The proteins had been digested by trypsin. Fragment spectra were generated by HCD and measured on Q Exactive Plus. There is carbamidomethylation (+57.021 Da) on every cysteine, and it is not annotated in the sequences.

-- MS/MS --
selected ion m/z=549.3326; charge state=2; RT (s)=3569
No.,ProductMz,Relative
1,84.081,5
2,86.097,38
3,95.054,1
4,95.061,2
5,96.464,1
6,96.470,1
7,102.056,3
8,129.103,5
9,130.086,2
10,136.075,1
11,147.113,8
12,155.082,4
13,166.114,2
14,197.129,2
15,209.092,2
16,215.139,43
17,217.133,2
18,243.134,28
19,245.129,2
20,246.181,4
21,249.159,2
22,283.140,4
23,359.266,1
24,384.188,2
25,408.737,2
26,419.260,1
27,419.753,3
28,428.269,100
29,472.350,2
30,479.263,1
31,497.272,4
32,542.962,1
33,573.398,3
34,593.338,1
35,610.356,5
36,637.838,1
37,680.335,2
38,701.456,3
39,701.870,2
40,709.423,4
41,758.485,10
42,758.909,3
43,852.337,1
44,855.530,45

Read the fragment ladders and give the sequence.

From precursor m/z 549.3326 and charge 2+, the neutral mass comes to 1096.651 Da.

y series, reading in from the C-terminus, initial value water plus a proton (19.018):
y1 147.113: +128.095 = K
y2 246.181: +99.068 = V
y3 359.266: +113.085 = L/I
y4 472.350: +113.084 = L/I
y5 573.398: +101.048 = T
y6 701.456: +128.058 = Q
y7 758.485: +57.029 = G
y8 855.530: +97.045 = P
Beyond the last y ion, up to the whole peptide (MH+): 242.13 = possibly E + L/I, or K + N (order not shown)

Together the steps give <gap 242.13>PGQTLLVK, with each open stretch written as its mass. Mass does not tell L from I, so L stands for either.

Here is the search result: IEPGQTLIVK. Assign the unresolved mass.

242.13 Da is IE, whose residues add up to 242.127.
The peptide's calculated mass is 1096.649 Da.

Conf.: very high
Peak identities: 84.081 (immonium K-NH3), 86.097 (immonium L/I), 102.056 (immonium E), 129.103 (y1-H2O+), 130.086 (y1-NH3+), 147.113 (y1+), 155.082 (int(PG)), 215.139 (a2+), 243.134 (b2+), 246.181 (y2+), 283.140 (int(PGQ)), 359.266 (y3+), 384.188 (int(PGQT)), 419.260 (y8-H2O++), 419.753 (y8-NH3++), 428.269 (y8++), 472.350 (y4+), 497.272 (int(PGQTL)), 573.398 (y5+), 610.356 (int(PGQTLI)), 701.456 (y6+), 758.485 (y7+), 855.530 (y8+)